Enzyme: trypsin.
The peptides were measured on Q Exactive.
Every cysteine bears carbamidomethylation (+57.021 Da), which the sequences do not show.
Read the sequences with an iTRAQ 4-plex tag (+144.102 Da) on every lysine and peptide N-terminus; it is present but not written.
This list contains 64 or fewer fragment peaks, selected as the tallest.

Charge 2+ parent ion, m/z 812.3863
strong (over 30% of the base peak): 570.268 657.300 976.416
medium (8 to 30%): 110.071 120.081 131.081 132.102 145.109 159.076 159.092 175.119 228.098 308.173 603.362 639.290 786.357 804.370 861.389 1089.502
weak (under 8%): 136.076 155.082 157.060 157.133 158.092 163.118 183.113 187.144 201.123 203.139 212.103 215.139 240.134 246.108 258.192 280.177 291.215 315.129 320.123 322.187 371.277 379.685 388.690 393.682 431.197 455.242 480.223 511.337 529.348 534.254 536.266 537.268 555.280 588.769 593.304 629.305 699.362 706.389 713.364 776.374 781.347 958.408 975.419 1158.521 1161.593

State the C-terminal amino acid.
Residue: leucine or isoleucine (L/I).

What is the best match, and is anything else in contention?
1. YFDSFGDLSSASAI (confidence 99%)

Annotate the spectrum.
y1+ = 132.10; y2+ = 203.14; b1+ = 308.17; b2+ = 455.24; b3+ = 570.27; b4+ = 657.30; b5+ = 804.37; b6+ = 861.39; b7+ = 976.42; b8+ = 1089.50; b4-H2O+ = 639.29; b5-H2O+ = 786.36; b7-H2O+ = 958.41; b9-H2O+ = 1158.52; a1+ = 280.18; a4+ = 629.31; a5+ = 776.37; internal SA-CO = 131.08; internal SA = 159.08; internal LS-H2O = 183.11; internal LS = 201.12; internal SSA-H2O = 228.10; internal SSA = 246.11; internal FGD = 320.12; imm. F = 120.08; imm. Y = 136.08; cleaved tag = 145.11

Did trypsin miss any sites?
Zero.

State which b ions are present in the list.
b1, b2, b3, b4, b5, b6, b7 and b8.

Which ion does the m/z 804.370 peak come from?
For m/z 804.370, the assignment is b5+: the first 5 residues (YFDSF), charge 1+.